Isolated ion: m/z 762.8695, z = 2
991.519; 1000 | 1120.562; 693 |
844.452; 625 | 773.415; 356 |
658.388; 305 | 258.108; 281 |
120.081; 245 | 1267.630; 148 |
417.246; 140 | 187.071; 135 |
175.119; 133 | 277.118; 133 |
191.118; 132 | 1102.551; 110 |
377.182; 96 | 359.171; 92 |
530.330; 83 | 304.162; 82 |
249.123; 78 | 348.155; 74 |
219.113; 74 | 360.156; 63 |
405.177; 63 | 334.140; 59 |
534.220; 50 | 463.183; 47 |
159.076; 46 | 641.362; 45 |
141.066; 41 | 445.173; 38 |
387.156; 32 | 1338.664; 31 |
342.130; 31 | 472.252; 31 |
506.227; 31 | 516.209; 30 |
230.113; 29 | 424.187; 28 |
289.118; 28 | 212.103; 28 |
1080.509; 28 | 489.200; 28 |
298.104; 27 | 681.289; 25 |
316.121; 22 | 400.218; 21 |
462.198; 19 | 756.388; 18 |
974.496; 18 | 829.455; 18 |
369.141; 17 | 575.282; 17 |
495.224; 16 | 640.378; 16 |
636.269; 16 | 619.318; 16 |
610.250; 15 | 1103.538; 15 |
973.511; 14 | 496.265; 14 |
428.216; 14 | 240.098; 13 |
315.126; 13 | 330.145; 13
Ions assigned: 175.119 (y1 +R), 304.162 (y2 +E), 417.246 (y3 +L), 530.330 (y4 +I), 658.388 (y5 +Q), 773.415 (y6 +D), 844.452 (y7 +A), 991.519 (y8 +F), 496.265 (y8++), 1120.562 (y9 +E), 1267.630 (y10 +F), 1338.664 (y11 +A), 187.071 (b2 +AD), 258.108 (b3 +A), 405.177 (b4 +F), 534.220 (b5 +E), 681.289 (b6 +F), 400.218 (y3-NH3), 640.378 (y5-H2O), 641.362 (y5-NH3), 756.388 (y6-NH3), 973.511 (y8-H2O), 974.496 (y8-NH3), 1102.551 (y9-H2O), 1103.538 (y9-NH3), 240.098 (b3-H2O), 516.209 (b5-H2O), 159.076 (a2), 230.113 (a3), 377.182 (a4), 506.227 (a5), 191.118 (internal AF-CO), 219.113 (internal AF), 249.123 (internal FE-CO), 277.118 (internal FE), 330.145 (internal AFE-H2O), 334.140 (internal DAF), 348.155 (internal AFE), 424.187 (internal FEF), 428.216 (internal ADQI), 462.198 (internal FADQ), 463.183 (internal DAFE), 495.224 (internal AFEF), 120.081 (Imm-F)
Candidate: ADAFEFADQILER
Posterior probability: 99%
Modifications: none | Precursor mass error: -0.8 ppm | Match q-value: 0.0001 | Precursor neutral mass: 1523.724 Da | Order not shown by the fragments: A1-D2

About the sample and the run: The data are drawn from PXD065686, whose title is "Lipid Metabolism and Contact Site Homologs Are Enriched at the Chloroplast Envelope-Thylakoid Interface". The sample derives from Lathyrus oleraceus. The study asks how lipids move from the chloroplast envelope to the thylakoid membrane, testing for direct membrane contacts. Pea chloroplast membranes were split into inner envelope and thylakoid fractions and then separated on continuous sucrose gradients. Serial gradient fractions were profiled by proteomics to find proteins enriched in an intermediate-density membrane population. The sample: material: chloroplast membrane fraction; extract: sucrose gradient membrane fraction, in-gel tryptic digest. Peptides were generated by digestion with trypsin. What were the spectra measured on? Orbitrap Eclipse.